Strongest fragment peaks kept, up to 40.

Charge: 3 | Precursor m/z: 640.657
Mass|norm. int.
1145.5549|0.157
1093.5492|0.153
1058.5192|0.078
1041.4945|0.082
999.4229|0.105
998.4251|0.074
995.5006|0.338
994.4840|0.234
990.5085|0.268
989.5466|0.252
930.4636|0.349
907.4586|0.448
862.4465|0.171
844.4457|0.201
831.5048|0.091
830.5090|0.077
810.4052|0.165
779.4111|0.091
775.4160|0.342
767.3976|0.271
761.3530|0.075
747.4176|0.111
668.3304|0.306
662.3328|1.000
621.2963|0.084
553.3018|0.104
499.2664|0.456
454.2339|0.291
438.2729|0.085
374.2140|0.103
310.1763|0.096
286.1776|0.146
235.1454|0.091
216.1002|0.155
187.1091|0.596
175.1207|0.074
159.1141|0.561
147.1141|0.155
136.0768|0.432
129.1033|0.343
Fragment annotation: 147.1141: y1 +K, 310.1763: y2 +Y, 438.2729: y3 +K, 553.3018: y4 +D, 668.3304: y5 +D, 767.3976: y6 +V, 930.4636: y7 +Y, 1058.5192: y8 +Q, 1145.5549: y9 +S, 499.2664: b4, 662.3328: b5 +Y, 775.4160: b6 +I, 862.4465: b7 +S, 990.5085: b8 +Q, 129.1033: y1-H2O, 1041.4945: y8-NH3, 747.4176: a6, 216.1002: internal SQ, 136.0768: Y immonium
Proposed sequence: QRVDYISQYVDDKYK
Certainty: confident, 98%
Could also be: none
Modifications: none; Formula: C86H130N22O28; Matched intensity: 54%; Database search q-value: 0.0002; Neutral mass: 1918.949 Da; Order not fixed by the main ion series: Q1-D4

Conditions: Proteolysis: trypsin. For these measurements the instrument was Orbitrap Fusion Lumos and fragmentation was done by HCD.